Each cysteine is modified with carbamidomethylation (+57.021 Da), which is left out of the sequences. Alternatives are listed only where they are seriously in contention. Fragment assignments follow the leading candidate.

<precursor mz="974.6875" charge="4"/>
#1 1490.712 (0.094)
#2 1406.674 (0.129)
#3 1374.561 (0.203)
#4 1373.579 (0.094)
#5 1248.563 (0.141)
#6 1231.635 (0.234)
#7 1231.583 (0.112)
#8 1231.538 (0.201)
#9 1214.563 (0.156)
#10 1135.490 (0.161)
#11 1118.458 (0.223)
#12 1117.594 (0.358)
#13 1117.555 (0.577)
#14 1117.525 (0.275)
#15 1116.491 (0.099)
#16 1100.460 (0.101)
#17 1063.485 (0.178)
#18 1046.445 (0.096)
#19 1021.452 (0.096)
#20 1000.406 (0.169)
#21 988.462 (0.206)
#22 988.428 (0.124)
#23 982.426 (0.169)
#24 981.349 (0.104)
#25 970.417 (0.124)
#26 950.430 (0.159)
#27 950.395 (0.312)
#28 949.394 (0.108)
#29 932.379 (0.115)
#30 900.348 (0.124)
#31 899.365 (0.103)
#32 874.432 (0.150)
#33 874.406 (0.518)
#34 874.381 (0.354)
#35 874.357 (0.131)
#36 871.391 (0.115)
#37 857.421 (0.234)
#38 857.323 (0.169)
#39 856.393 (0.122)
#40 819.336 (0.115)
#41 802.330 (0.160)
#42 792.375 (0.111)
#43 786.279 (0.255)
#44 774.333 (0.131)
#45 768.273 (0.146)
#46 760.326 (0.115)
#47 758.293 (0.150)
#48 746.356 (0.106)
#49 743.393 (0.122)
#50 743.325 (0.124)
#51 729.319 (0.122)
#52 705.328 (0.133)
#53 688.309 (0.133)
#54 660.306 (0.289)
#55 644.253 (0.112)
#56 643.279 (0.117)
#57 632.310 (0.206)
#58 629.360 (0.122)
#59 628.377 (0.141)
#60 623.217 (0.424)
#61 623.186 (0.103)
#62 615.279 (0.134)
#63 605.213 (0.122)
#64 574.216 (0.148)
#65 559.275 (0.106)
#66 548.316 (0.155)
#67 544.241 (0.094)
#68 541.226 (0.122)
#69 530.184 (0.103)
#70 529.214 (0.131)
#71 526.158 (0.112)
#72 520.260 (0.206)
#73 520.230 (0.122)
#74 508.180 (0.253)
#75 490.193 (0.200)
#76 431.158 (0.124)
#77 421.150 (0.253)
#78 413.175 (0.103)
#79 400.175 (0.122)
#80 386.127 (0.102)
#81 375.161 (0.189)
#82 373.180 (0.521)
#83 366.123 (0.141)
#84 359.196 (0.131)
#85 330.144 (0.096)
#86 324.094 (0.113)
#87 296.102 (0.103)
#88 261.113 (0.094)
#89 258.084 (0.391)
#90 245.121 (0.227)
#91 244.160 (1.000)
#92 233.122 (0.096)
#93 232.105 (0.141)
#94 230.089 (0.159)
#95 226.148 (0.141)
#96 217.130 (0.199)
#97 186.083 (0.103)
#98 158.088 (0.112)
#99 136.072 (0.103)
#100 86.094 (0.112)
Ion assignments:
imm(L/I)	86.09
y3	359.20
b4-NH3	413.18
y10^2	559.28
y6	628.38
b6-NH3	688.31
b6	705.33
y7	743.39
b7	792.38
y8	857.42
precursor-NH3^4	970.42
b9	1021.45
y10	1117.56
b10-NH3	1118.46
b10	1135.49
y11-NH3	1214.56
b11-NH3	1231.54
y11	1231.58
b11	1248.56
y13	1490.71
First choice: NAPFQFSDNNLSAPCYSDYLTCVNPYNDGLVDPK
Confidence: high, 90%
PTMs: only the fixed ones
Molecular formula: C171H247N43O58S2
Monoisotopic mass: 3894.7142 Da
Matched intensity: 18%
Bond coverage: 12 of 33
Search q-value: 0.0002
Measured neutral mass: 3894.721 Da

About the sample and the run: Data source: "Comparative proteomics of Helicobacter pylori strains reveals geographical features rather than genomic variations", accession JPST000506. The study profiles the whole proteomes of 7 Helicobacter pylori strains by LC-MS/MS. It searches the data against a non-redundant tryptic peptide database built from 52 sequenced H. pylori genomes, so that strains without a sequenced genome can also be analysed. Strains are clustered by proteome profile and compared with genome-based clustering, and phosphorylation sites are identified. Sample conditions: organism: Helicobacter pylori. Proteolytic enzyme: trypsin.